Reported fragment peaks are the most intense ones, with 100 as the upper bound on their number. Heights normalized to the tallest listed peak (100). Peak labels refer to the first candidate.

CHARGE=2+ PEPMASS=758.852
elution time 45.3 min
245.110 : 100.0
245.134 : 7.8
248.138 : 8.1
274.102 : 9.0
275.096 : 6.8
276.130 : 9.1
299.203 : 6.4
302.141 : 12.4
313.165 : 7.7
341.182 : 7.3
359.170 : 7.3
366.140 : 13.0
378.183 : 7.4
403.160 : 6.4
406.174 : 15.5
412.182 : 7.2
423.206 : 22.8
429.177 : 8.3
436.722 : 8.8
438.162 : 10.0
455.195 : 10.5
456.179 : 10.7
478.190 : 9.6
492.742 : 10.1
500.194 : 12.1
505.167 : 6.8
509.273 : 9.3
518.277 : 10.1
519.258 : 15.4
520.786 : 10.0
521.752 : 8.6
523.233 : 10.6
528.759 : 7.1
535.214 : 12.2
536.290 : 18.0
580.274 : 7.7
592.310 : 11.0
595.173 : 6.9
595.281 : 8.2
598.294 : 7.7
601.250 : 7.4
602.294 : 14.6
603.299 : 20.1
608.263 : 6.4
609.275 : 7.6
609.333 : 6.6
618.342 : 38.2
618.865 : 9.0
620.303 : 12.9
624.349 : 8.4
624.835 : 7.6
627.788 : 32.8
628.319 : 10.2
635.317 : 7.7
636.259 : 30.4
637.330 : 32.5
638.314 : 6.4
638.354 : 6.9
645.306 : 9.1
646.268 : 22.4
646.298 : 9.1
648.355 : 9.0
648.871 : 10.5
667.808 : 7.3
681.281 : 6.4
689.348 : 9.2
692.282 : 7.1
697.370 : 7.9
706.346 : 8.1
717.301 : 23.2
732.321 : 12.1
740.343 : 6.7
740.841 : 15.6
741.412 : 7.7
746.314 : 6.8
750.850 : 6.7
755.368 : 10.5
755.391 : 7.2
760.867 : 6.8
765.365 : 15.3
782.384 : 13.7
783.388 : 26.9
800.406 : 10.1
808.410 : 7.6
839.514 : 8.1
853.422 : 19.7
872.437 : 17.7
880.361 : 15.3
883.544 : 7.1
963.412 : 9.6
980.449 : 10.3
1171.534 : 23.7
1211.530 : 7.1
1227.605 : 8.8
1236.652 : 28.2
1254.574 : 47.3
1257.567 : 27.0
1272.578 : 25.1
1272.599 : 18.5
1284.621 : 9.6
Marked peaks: {"y2": 245.110, "y6": 646.268, "y7": 717.301, "y8": 880.361, "b2": 276.130, "b3": 423.206, "b4": 536.290, "b5": 637.330, "b6": 800.406, "b10": 1171.534, "b11": 1272.599, "y5-H2O": 500.194, "y9-H2O": 963.412, "b3-NH3": 406.174, "b4-H2O": 518.277, "b4-NH3": 519.258, "b5-NH3": 620.303, "b6-H2O": 782.384, "b7-H2O": 853.422, "b11-H2O": 1254.574, "a2": 248.138, "a5": 609.333, "internal GDT": 274.102, "internal FFLT": 509.273}
Rank 1: QFFLTYAQGDTPE (99%)
Elemental formula: C70H97N15O23; Calculated monoisotopic mass: 1515.6882 Da; Protein: Phosphonates-binding protein (CCNA_00367, A0A0H3C4D8); Specificity: one end was not made by the enzyme; Residues the ladder does not order: Q1-F2, Q8-D10, P12-E13

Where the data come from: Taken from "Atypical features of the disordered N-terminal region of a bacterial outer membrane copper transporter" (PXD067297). Biological source: Caulobacter vibrioides NA1000. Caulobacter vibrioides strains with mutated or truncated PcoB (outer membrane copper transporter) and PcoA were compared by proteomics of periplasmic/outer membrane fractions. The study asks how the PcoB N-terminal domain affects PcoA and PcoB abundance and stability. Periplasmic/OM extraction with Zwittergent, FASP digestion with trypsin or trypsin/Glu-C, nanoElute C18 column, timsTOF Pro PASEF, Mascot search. Sample conditions: strain: NA1000; medium: PYE. Digestion protease: trypsin. MS used: timsTOF Pro.